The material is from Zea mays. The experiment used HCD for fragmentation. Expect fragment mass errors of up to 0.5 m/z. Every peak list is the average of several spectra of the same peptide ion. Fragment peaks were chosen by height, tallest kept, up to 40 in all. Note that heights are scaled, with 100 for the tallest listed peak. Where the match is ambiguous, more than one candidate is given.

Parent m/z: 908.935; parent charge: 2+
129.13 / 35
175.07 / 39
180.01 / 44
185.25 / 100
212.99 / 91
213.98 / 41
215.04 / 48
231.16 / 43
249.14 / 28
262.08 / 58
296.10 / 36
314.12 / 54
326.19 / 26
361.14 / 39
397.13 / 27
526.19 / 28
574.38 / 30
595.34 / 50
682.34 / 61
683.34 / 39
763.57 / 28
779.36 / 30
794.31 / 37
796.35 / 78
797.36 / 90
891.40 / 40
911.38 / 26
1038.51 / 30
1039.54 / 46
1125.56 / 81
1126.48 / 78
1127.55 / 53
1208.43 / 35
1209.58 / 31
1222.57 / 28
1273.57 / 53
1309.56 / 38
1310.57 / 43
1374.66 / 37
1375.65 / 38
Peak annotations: 175.07 y1 | 262.08 y2 | 361.14 y3 | 595.34 y5 | 682.34 y6 | 797.36 y7 | 1039.54 y9 | 1126.48 y10 | 1273.57 y11 | 1374.66 y12 | 212.99 b2 | 314.12 b3 | 1222.57 b11 | 1309.56 b12 | 296.10 b3-H2O | 526.19 b5-H2O | 185.25 a2 | 1127.55 y10 M+1 | 1375.65 y12 M+1
First choice: VLTETM[Oxidation]SELN[Deamidated]SSFVSR (very high, 99%)
Mods: oxidation on M6 and deamidation on N10 | Molecular formula: C76H125N19O30S | Intensity explained: 55% | Backbone bonds with an ion: 13 of 15 | Order not fixed by the main ion series: V1-L2, E8-L9